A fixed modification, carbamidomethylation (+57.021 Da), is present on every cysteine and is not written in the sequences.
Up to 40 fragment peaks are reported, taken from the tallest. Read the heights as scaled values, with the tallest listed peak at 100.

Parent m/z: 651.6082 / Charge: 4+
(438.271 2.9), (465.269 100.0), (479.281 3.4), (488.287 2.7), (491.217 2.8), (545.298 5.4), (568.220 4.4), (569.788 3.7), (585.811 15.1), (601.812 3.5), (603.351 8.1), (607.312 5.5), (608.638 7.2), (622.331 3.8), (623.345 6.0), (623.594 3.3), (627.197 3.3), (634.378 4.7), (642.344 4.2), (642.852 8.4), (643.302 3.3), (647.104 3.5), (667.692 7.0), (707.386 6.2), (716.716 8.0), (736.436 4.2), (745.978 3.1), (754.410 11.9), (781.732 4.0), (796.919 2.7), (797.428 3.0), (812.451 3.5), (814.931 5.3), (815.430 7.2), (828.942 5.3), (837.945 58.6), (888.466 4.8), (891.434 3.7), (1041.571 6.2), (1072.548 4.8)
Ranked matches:
1. [Acetyl]-ATKLFPKFSQGLAQDPTTRRIW (highly likely)
Mods: acetylation on the N-terminus | Molecular formula: C120H187N33O32 | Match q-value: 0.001 | Protein match: Photosystem I P700 chlorophyll a apoprotein A2 (psaB, P09144)
What each peak is:
(438.271 2.9) [b4-H2O], (465.269 100.0) [y7^2], (479.281 3.4) [b8-H2O^2], (488.287 2.7) [b8^2], (491.217 2.8) [?], (545.298 5.4) [?], (568.220 4.4) [?], (569.788 3.7) [?], (585.811 15.1) [?], (601.812 3.5) [?], (603.351 8.1) [b5], (607.312 5.5) [?], (608.638 7.2) [?], (622.331 3.8) [y10^2], (623.345 6.0) [y21^4], (623.594 3.3) [y21^4+i], (627.197 3.3) [?], (634.378 4.7) [?], (642.344 4.2) [?], (642.852 8.4) [?], (643.302 3.3) [?], (647.104 3.5) [precursor-H2O^4], (667.692 7.0) [y17^3], (707.386 6.2) [y12^2], (716.716 8.0) [y18^3], (736.436 4.2) [?], (745.978 3.1) [?], (754.410 11.9) [y19^3], (781.732 4.0) [?], (796.919 2.7) [?], (797.428 3.0) [?], (812.451 3.5) [?], (814.931 5.3) [y14^2], (815.430 7.2) [y14^2+i], (828.942 5.3) [b15-H2O^2], (837.945 58.6) [b15^2], (888.466 4.8) [y15^2], (891.434 3.7) [?], (1041.571 6.2) [?], (1072.548 4.8) [?]

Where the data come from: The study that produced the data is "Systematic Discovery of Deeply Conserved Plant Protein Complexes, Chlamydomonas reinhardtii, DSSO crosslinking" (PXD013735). Material from Chlamydomonas reinhardtii was analysed. Sample conditions: run type: fraction series; strain: UTEX 90; material: whole-cell native extract; treatment: DSSO crosslinking (0.5 mM, 1 hour); extract: size exclusion chromatography fraction of native extract; fraction: SEC fraction 15. Digest: chymotrypsin. MS instrument: Orbitrap Fusion Lumos | fragmentation: CID.